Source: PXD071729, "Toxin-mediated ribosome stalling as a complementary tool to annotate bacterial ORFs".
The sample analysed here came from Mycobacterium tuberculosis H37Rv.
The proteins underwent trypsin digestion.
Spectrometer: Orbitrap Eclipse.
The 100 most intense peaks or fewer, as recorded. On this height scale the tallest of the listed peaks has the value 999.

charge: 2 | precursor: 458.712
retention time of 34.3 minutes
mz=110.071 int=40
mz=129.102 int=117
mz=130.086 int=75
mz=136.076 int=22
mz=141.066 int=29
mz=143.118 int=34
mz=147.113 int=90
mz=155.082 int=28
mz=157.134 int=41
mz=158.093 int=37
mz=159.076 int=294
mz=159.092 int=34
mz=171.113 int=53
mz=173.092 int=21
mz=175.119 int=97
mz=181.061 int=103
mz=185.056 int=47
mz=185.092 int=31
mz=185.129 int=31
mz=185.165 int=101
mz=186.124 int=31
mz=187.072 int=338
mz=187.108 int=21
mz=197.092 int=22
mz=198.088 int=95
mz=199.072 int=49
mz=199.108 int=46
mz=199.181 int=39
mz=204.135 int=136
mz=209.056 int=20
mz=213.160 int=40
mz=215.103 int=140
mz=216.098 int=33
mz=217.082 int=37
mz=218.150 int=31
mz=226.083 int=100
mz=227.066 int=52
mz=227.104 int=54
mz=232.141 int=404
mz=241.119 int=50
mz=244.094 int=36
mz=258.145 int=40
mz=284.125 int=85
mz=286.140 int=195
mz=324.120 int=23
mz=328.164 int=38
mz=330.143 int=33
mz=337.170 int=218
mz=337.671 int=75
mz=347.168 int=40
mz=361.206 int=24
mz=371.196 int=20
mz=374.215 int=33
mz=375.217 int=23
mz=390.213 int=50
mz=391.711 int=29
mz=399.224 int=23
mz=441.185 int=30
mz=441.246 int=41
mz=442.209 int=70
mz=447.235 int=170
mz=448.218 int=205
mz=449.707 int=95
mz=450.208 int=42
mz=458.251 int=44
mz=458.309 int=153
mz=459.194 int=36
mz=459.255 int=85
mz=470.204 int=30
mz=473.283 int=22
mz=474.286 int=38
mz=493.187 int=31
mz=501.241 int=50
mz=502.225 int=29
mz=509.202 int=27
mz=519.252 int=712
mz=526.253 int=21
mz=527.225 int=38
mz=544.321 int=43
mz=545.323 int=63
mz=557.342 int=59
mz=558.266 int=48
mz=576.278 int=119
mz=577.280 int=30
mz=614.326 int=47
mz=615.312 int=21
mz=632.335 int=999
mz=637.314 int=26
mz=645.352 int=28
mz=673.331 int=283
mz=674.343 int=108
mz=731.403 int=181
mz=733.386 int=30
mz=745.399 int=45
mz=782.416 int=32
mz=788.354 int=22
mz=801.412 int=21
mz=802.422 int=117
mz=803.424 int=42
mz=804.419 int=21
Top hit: QDPEGWGK (very strong, 99%)
Modifications: none | Calculated mass: 915.4086 Da | Bond coverage: 7 of 7 | Protein: Phosphate-binding protein PstS 1 (pstS1, P9WGU1) | Protein positions: 202-209 | Organism: Mycobacterium tuberculosis | Observed mass: 915.409 Da
What each peak is: y1-H2O = 129.102; y1-NH3 = 130.086; y1 = 147.113; immonium W = 159.092; y2-H2O = 186.124; y2-NH3 = 187.108; y2 = 204.135; a2 = 216.098; b2-H2O = 226.083; b2-NH3 = 227.066; b2 = 244.094; int. PEG = 284.125; b3-NH3 = 324.120; y6-H2O++ = 328.164; y6++ = 337.170; y6++ 13C = 337.671; y3 = 390.213; y4 = 447.235; p-H2O++ = 449.707; p-H2O++ 13C = 450.208; int. PEGW = 470.204; b5-H2O = 509.202; int. PEGWG = 527.225; y5-H2O = 558.266; y5 = 576.278; y5 13C = 577.280; y6 = 673.331; y7 = 788.354
Likely interfering peptide: DAVLATDGR, 2+, precursor 459.24. Ions: y1 = 175.119; b2 = 187.072; y2 = 232.141; b3 = 286.140; y3 = 347.168; b4 = 399.224; y4 = 448.218; y5 = 519.252; y6 = 632.335; y7 = 731.403